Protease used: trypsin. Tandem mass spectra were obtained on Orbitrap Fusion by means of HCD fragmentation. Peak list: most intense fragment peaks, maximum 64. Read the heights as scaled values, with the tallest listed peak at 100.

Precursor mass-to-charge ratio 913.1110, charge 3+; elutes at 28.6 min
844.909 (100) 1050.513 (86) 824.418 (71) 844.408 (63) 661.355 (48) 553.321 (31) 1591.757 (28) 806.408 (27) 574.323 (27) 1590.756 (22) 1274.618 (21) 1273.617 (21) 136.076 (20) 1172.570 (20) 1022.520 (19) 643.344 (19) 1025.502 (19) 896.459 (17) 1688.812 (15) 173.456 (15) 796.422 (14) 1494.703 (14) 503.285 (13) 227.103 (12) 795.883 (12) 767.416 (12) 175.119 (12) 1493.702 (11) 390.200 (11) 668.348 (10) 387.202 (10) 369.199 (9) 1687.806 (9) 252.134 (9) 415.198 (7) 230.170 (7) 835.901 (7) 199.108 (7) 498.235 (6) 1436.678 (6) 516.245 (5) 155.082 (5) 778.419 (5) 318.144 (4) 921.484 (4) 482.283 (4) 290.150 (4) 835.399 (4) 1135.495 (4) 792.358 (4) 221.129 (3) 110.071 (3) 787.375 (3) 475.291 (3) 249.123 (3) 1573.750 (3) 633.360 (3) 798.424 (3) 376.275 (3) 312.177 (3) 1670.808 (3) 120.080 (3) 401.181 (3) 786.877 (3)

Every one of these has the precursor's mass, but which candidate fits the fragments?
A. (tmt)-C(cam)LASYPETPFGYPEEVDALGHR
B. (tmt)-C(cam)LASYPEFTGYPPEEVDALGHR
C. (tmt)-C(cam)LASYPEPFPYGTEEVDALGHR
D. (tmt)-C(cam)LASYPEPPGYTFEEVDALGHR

D fits best.

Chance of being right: 0.99
Peak annotations: [(110.071, "imm H"), (120.080, "imm F"), (136.076, "imm Y"), (155.082, "internal PG"), (175.119, "y1"), (199.108, "internal PE-CO"), (221.129, "internal TF-CO"), (227.103, "internal PE"), (230.170, "tag ion"), (249.123, "internal TF"), (252.134, "internal PPG"), (312.177, "y2"), (318.144, "internal PGY"), (369.199, "y3"), (390.200, "b1"), (415.198, "internal PPGY"), (475.291, "a2"), (482.283, "y4"), (503.285, "b2"), (516.245, "internal PPGYT"), (553.321, "y5"), (574.323, "b3"), (633.360, "a4"), (643.344, "b4-H2O"), (661.355, "b4"), (668.348, "y6"), (767.416, "y7"), (786.877, "y14-H2O 2+"), (787.375, "y14-NH3 2+"), (795.883, "y14 2+"), (796.422, "a5"), (806.408, "b5-H2O"), (824.418, "b5"), (835.399, "y15-H2O 2+"), (835.901, "y15-NH3 2+"), (844.408, "y15 2+"), (844.909, "y15 2+ isotope"), (896.459, "y8"), (1022.520, "a7"), (1025.502, "y9"), (1050.513, "b7"), (1172.570, "y10"), (1273.617, "y11"), (1274.618, "y11 isotope"), (1436.678, "y12"), (1493.702, "y13"), (1494.703, "y13 isotope"), (1590.756, "y14"), (1591.757, "y14 isotope"), (1687.806, "y15"), (1688.812, "y15 isotope")]